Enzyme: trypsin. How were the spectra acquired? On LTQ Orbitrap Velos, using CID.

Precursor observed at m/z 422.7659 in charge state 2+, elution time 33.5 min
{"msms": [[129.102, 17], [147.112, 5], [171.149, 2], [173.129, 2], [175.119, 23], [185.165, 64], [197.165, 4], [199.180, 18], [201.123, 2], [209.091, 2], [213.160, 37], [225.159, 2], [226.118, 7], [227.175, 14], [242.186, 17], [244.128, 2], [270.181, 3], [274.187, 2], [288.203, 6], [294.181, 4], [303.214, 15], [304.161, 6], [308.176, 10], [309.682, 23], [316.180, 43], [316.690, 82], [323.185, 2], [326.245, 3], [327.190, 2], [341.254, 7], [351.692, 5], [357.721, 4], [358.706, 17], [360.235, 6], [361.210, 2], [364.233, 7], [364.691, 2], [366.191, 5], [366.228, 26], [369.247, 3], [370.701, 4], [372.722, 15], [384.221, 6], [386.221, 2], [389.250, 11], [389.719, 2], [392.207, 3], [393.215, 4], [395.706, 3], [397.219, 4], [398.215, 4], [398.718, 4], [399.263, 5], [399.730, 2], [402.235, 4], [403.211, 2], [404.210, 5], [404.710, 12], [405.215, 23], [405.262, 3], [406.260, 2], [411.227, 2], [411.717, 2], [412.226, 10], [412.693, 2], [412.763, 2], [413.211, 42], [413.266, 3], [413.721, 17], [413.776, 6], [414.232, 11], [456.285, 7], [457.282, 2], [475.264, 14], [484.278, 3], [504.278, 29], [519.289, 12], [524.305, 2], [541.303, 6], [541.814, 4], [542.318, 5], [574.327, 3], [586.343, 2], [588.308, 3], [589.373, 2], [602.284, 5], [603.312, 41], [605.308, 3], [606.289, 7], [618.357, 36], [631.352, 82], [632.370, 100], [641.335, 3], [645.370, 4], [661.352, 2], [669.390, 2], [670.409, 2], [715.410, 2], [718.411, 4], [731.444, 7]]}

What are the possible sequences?
IVKN(+0.98)TLR - 0.99

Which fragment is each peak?
| m/z | ion |
|---|---|
| 175.119 | y1 |
| 185.165 | a2 |
| 213.160 | b2 |
| 244.128 | y4-NH3²⁺ |
| 288.203 | y2 |
| 308.176 | y5-NH3²⁺ |
| 316.690 | y5²⁺ |
| 341.254 | b3 |
| 366.228 | y6²⁺ |
| 389.250 | y3 |
| 456.285 | b4 |
| 504.278 | y4 |
| 632.370 | y5 |
| 670.409 | b6 |
| 731.444 | y6 |